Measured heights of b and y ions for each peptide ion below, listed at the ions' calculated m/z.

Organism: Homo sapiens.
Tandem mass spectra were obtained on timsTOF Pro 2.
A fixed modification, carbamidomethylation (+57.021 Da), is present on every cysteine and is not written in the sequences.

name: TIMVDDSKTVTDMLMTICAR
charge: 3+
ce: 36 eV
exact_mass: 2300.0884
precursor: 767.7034
mz: [215.139, 346.180, 376.183, 406.187, 519.271, 545.776, 596.300, 620.318, 751.359, 864.443, 871.418, 891.920, 928.931, 948.462, 978.465, 1043.986, 1110.510, 1211.558, 1306.620, 1310.627, 1411.674, 1626.801]
intensity: [4075, 2593, 7158, 3210, 10000, 1482, 1235, 8022, 6172, 8643, 5430, 1357, 6792, 5186, 1482, 5186, 1357, 1235, 1235, 6294, 1482, 2469]
assignment: ["b2", "b3", "y6(2+)", "y3", "y4", "b10(2+)", "b11(2+)", "y5", "y6", "y7", "y15(2+)", "b16(2+)", "y16(2+)", "b17(2+)", "y17(2+)", "y18(2+)", "y9", "y10", "b12", "y11", "y12", "y14"]

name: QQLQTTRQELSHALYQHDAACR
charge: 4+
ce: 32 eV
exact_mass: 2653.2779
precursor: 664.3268
mz: [335.150, 370.208, 406.187, 477.224, 510.719, 592.251, 602.780, 671.310, 729.310, 761.392, 835.889, 857.368, 899.466, 1020.432, 1133.516, 1204.553, 1313.681]
intensity: [2681, 3401, 2783, 3813, 9277, 5259, 10000, 4226, 6597, 6909, 6802, 2681, 1031, 3918, 1340, 1031, 2474]
assignment: ["y2", "b3", "y3", "y4", "y8(2+)", "y5", "y10(2+)", "y11(2+)", "y6", "b13(2+)", "y14(2+)", "y7", "b15(2+)", "y8", "y9", "y10", "b11"]

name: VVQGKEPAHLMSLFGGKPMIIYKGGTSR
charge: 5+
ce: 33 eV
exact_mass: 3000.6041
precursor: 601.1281
mz: [477.242, 497.788, 563.308, 605.337, 611.834, 768.400, 881.484, 1222.661, 1407.778]
intensity: [6875, 2084, 10000, 5415, 5625, 7915, 8125, 6665, 4583]
assignment: ["y5", "y9(2+)", "y10(2+)", "y6", "y11(2+)", "y7", "y8", "y11", "y13"]

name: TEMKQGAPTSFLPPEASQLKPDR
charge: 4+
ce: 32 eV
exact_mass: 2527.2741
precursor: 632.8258
mz: [362.138, 387.199, 457.756, 516.245, 570.804, 589.779, 619.330, 746.350, 914.505, 1031.483, 1043.548, 1140.601, 1237.654]
intensity: [7456, 8643, 4067, 7627, 10000, 4915, 3899, 7119, 4067, 8984, 7964, 3560, 1694]
assignment: ["b3", "y3", "y8(2+)", "b10(2+)", "y10(2+)", "b11(2+)", "y11(2+)", "b7", "y8", "b10", "y9", "y10", "y11"]

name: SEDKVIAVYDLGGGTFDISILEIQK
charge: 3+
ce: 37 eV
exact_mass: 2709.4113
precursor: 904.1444
mz: [259.153, 372.200, 388.255, 421.735, 460.204, 503.266, 517.298, 559.272, 560.780, 603.342, 617.322, 630.382, 645.832, 653.866, 672.356, 674.343, 702.854, 739.398, 743.393, 743.466, 753.378, 795.940, 830.498, 842.462, 934.986, 943.582, 984.483, 1005.525, 1020.038, 1041.026, 1058.609, 1076.580, 1120.552, 1162.089, 1205.678, 1218.631, 1233.636, 1247.676, 1290.658, 1306.725, 1347.679, 1363.747, 1404.701, 1420.768, 1477.790, 1505.748]
intensity: [854, 2734, 6323, 6069, 2991, 940, 4272, 5898, 9570, 1794, 7095, 4785, 4785, 854, 4785, 3076, 2991, 4700, 3247, 4443, 4871, 4614, 5469, 10000, 3674, 2649, 4529, 4187, 5469, 2222, 5469, 940, 4358, 4016, 6323, 2820, 1880, 3845, 1965, 3418, 1709, 854, 1965, 854, 1794, 4614]
assignment: ["y4(2+)", "b7(2+)", "y3", "b8(2+)", "b4", "b9(2+)", "y4", "b5", "b10(2+)", "y10(2+)", "b11(2+)", "y5", "b12(2+)", "y11(2+)", "b6", "b13(2+)", "b14(2+)", "y14(2+)", "b7", "y6", "b15(2+)", "y15(2+)", "y7", "b8", "y17(2+)", "y8", "b19(2+)", "b9", "y19(2+)", "b20(2+)", "y9", "y20(2+)", "b10", "b22(2+)", "y10", "b23(2+)", "b11", "y23(2+)", "b12", "y11", "b13", "y12", "b14", "y13", "y14", "b15"]

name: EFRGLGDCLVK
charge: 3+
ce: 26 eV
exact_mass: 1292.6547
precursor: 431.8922
mz: [246.181, 359.265, 433.219, 490.241, 509.279, 519.296, 582.813, 603.325, 634.323, 660.346, 691.344, 775.373, 935.404]
intensity: [5293, 1078, 4314, 4412, 4119, 6372, 2157, 4805, 8530, 1078, 10000, 2255, 2354]
assignment: ["y2", "y3", "b3", "b4", "y9(2+)", "y4", "y10(2+)", "b5", "y5", "b6", "y6", "b7", "b8"]

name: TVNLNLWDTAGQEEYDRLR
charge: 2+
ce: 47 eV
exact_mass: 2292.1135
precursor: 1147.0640
mz: [444.304, 722.394, 851.437, 956.484, 1128.568, 1337.644]
intensity: [10000, 3999, 3999, 7002, 5400, 8599]
assignment: ["y3", "y5", "y6", "b8", "b10", "y11"]

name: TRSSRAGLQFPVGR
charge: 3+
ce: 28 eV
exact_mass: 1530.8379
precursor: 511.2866
mz: [232.140, 331.209, 358.694, 415.236, 428.262, 479.265, 550.820, 552.799, 575.330, 594.336, 601.325, 637.852, 650.860, 659.358, 679.370, 703.389, 829.464]
intensity: [5356, 2500, 3096, 10000, 8335, 8213, 4048, 4285, 6665, 6787, 4524, 1190, 5479, 2739, 2739, 1428, 1310]
assignment: ["y2", "y3", "b7(2+)", "b8(2+)", "y4", "b9(2+)", "y10(2+)", "b10(2+)", "y5", "y11(2+)", "b11(2+)", "y12(2+)", "b12(2+)", "b6", "b13(2+)", "y6", "b8"]

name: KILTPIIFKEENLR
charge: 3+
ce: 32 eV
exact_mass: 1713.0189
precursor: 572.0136
mz: [242.186, 394.717, 402.246, 456.318, 468.251, 524.793, 531.289, 553.371, 581.335, 629.861, 660.331, 666.455, 680.385, 736.927, 788.426, 793.469, 935.495, 1048.579, 1161.663, 1258.715, 1359.763]
intensity: [1031, 6982, 5000, 2301, 2301, 5078, 4126, 873, 3015, 5396, 10000, 3491, 793, 3254, 5874, 1746, 3096, 4365, 2142, 2142, 793]
assignment: ["b2", "y6(2+)", "y3", "b4", "y7(2+)", "y8(2+)", "y4", "b5", "y9(2+)", "y10(2+)", "y5", "b6", "y11(2+)", "y12(2+)", "y6", "y13(2+)", "y7", "y8", "y9", "y10", "y11"]

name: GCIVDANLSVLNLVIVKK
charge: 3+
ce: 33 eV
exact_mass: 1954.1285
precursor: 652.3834
mz: [218.059, 275.208, 331.143, 374.276, 487.360, 545.239, 586.429, 613.416, 670.437, 699.513, 705.956, 730.319, 763.469, 813.003, 813.556, 869.545, 926.640, 1025.708, 1112.740, 1142.587, 1225.824, 1339.867, 1525.931]
intensity: [3406, 5054, 1208, 2966, 4834, 7471, 5825, 2637, 8022, 3186, 5825, 2637, 2966, 4834, 3845, 4504, 4614, 1208, 10000, 4834, 1208, 2747, 1099]
assignment: ["b2", "y2", "b3", "y3", "y4", "b5", "y5", "y11(2+)", "y12(2+)", "y6", "y13(2+)", "b7", "y14(2+)", "y15(2+)", "y7", "y16(2+)", "y8", "y9", "y10", "b11", "y11", "y12", "y14"]

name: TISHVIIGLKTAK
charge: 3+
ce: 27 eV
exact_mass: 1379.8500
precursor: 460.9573
mz: [215.139, 319.198, 326.195, 439.230, 447.293, 538.298, 540.350, 560.377, 617.398, 651.382, 730.482, 843.566, 942.635]
intensity: [2815, 4854, 1359, 2427, 3108, 7476, 9707, 1262, 10000, 971, 4563, 1165, 4758]
assignment: ["b2", "y3", "b6(2+)", "b4", "y4", "b5", "y10(2+)", "y5", "y6", "b6", "y7", "y8", "y9"]